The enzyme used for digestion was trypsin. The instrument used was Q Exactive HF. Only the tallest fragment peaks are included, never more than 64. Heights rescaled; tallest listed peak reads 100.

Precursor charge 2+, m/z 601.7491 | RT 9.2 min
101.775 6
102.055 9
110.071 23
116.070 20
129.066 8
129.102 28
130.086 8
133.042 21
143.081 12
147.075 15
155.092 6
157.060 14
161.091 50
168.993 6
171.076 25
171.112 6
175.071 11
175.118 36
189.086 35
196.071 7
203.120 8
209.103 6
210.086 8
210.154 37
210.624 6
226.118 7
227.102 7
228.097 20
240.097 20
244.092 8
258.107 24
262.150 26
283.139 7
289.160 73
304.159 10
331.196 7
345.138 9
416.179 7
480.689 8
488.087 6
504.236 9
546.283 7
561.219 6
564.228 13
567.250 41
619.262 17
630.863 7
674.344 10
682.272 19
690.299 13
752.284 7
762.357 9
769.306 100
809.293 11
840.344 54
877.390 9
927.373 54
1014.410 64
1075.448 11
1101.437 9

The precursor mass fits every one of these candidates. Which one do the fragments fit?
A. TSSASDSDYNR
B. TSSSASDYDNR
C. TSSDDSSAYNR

B

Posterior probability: 99%
Peak assignments:
175.118  y1
289.160  y2
567.250  y4
682.272  y5
769.306  y6
840.344  y7
927.373  y8
1014.410  y9
1101.437  y10
189.086  b2
752.284  y6-NH3
171.076  b2-H2O
258.107  b3-H2O
345.138  b4-H2O
416.179  b5-H2O
161.091  a2
147.075  internal SS-CO
157.060  internal SS-H2O
175.071  internal SS